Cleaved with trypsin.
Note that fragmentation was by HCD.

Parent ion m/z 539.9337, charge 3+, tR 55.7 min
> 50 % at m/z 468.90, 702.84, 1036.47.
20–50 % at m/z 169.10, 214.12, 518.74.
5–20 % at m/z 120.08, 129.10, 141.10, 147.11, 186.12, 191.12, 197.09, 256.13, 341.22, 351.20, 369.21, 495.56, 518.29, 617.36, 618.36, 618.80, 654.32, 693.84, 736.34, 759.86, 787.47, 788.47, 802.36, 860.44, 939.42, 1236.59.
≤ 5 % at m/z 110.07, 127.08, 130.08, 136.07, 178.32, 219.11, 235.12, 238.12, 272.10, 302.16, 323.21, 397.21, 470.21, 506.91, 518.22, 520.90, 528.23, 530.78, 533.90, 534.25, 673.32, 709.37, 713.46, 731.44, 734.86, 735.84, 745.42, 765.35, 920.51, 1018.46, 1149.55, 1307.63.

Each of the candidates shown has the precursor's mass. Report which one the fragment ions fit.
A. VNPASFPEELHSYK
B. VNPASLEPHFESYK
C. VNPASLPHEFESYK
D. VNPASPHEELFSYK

The peptide is VNPASLPHEFESYK (C). b and y ions matched in the spectrum: 11 for A, 14 for B, 17 for C and 11 for D.

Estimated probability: 99%
Peak identities: {"110.07": "imm. H", "120.08": "imm. F", "129.10": "y1-H2O", "130.08": "y1-NH3", "136.07": "imm. Y", "141.10": "internal PA-CO", "147.11": "y1", "169.10": "internal PA", "186.12": "a2", "197.09": "b2-NH3", "214.12": "b2", "235.12": "internal PH", "238.12": "internal PAS-H2O", "256.13": "internal PAS", "369.21": "internal PASL", "397.21": "y3", "468.90": "y12^3+", "470.21": "y7^2+", "506.91": "y13^3+", "518.74": "y8^2+", "618.80": "y10^2+", "654.32": "y11^2+", "673.32": "y5", "693.84": "y12-H2O^2+", "702.84": "y12^2+", "736.34": "b13^2+", "759.86": "y13^2+", "802.36": "y6", "939.42": "y7", "1018.46": "y8-H2O", "1036.47": "y8", "1149.55": "y9", "1236.59": "y10", "1307.63": "y11"}